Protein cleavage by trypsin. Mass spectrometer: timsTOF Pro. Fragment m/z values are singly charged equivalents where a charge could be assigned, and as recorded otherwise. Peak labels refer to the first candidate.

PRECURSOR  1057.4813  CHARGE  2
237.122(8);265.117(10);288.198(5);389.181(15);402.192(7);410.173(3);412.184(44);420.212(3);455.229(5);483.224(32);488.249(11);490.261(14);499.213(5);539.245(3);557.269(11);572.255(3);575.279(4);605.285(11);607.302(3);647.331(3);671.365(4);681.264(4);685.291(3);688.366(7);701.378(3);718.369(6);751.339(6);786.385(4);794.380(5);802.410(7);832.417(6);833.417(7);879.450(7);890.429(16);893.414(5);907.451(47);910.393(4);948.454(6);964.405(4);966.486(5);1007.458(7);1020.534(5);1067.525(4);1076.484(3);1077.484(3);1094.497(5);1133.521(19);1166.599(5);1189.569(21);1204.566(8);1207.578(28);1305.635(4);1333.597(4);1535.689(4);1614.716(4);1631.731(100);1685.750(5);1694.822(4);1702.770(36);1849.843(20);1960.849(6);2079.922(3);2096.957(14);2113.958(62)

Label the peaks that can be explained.
288.198 (y2 +IR) | 490.261 (y4 +SD) | 605.285 (y5 +D) | 718.369 (y6 +L) | 832.417 (y7 +N) | 1133.521 (y9 +WD) | 1204.566 (y10 +A) | 1333.597 (y11 +E) | 1631.731 (y14 +PSN) | 1702.770 (y15 +A) | 1849.843 (y16 +F) | 265.117 (b2 +TY) | 412.184 (b3 +F) | 483.224 (b4 +A) | 910.393 (b8) | 1614.716 (y14-NH3) | 1685.750 (y15-NH3) | 964.405 (b9-NH3) | 237.122 (a2) | 455.229 (a4) | 499.213 (int(PSNEA)) | 685.291 (int(PSNEAW))

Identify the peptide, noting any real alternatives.
TYFAPSNEAWDNLDSDIR
Confidence: 0.99
Competing matches: none close

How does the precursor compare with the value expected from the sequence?
The computed m/z is 1057.4767; the error is therefore +4.3 ppm.

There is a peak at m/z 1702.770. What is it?
m/z 1702.770 is due to y15, that is, the last 15 residues (APSNEAWDNLDSDIR), charge 1+.